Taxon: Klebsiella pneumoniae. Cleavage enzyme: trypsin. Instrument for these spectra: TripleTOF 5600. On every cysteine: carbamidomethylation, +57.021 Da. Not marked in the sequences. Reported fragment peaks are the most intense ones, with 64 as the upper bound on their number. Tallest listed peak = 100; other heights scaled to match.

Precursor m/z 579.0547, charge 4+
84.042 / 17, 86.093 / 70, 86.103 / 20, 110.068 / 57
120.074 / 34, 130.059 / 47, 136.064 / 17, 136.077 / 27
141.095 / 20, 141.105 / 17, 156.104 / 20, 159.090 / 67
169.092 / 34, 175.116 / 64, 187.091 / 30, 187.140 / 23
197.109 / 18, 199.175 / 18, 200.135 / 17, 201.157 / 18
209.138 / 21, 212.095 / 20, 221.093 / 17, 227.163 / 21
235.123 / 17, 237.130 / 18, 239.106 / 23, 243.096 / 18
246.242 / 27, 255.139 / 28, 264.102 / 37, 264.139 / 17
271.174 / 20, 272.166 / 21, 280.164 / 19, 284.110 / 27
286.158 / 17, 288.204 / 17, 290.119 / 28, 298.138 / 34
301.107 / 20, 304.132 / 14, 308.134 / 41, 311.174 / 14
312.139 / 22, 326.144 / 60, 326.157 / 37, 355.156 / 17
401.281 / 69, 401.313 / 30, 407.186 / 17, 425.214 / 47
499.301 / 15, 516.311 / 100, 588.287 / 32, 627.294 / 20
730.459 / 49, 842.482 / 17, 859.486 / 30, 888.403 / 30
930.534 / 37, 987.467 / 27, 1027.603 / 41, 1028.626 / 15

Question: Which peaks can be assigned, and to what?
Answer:
136.077 imm Y
159.090 imm W
175.116 y1
271.174 y2-NH3
288.204 y2
298.138 int PAE
308.134 b3-H2O
326.144 b3
401.281 y3
425.214 b4
516.311 y4
588.287 b5
627.294 b6-H2O
730.459 y6
859.486 y7
930.534 y8
987.467 b9

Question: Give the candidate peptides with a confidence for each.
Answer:
1. STHVYGQDVWLPAETLDLIR [0.99]

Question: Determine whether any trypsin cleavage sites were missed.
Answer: Zero missed sites.

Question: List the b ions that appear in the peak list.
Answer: b3, b4, b5 and b9.

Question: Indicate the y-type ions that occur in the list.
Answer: y1, y2, y3, y4, y6, y7 and y8.